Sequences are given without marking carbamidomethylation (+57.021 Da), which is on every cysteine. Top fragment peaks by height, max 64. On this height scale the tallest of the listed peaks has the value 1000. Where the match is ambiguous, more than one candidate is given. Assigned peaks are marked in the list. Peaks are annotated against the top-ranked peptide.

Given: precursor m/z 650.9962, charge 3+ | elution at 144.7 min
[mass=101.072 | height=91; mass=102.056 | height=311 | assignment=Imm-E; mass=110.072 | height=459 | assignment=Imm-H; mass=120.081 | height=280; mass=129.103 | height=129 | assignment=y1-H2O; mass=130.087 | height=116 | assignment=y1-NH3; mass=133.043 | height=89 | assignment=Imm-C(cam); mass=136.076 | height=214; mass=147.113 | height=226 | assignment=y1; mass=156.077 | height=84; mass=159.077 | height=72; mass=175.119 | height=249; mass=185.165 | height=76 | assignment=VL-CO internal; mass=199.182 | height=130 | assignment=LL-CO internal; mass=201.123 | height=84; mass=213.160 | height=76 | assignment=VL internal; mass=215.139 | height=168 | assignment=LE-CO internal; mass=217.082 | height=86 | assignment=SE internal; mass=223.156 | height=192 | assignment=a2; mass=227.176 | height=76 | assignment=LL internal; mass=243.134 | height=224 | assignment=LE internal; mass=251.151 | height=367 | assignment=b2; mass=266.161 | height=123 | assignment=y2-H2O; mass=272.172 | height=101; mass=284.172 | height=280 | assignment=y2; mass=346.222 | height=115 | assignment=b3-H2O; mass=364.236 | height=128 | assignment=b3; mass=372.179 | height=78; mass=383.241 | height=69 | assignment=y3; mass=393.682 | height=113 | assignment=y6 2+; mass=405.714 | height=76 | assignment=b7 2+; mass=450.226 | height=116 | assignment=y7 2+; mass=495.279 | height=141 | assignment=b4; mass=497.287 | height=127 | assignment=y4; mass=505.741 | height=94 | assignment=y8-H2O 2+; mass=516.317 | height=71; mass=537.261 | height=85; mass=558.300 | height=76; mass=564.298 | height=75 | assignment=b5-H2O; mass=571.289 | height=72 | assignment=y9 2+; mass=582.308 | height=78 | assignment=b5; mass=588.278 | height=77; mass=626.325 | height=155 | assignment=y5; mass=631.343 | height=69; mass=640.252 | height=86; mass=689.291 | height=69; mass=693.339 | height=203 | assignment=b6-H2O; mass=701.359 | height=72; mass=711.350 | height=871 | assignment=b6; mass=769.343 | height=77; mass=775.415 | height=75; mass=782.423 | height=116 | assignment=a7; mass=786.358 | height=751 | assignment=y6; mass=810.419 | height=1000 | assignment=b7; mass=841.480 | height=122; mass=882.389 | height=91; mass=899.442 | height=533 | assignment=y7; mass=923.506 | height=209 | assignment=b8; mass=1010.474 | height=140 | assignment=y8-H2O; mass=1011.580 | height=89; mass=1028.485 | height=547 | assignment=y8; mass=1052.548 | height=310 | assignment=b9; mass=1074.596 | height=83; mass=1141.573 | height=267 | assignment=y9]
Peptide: HLLMSEVLEICENVHK
Probability: 0.99
Competing matches: none
Modified residues: only the fixed ones; Chemical formula: C84H139N23O26S2; Monoisotopic mass: 1949.9703 Da; Precursor error: -1.8 ppm; Intensity explained: 80%; Bond coverage: 14 of 15; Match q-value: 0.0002; Species: Gallus gallus; Stretches of unproven order: H1-L2

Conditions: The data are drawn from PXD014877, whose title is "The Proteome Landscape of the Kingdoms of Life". A survey of the proteomes of about 100 taxonomically diverse organisms from all kingdoms of life (bacteria, archaea, protists, fungi, plants, animals), measured with one standardized workflow using a microstructured chromatography column. Eukaryotic digests were split into 8 high-pH reversed-phase fractions, while prokaryotes were measured as single runs. The data are used to compare proteome composition across species and to train peptide property prediction. Sample conditions: organism: Gallus gallus; fraction: high-pH fraction 7. Enzyme: trypsin. The fragmentation method was HCD, and the measurements were made on Q Exactive.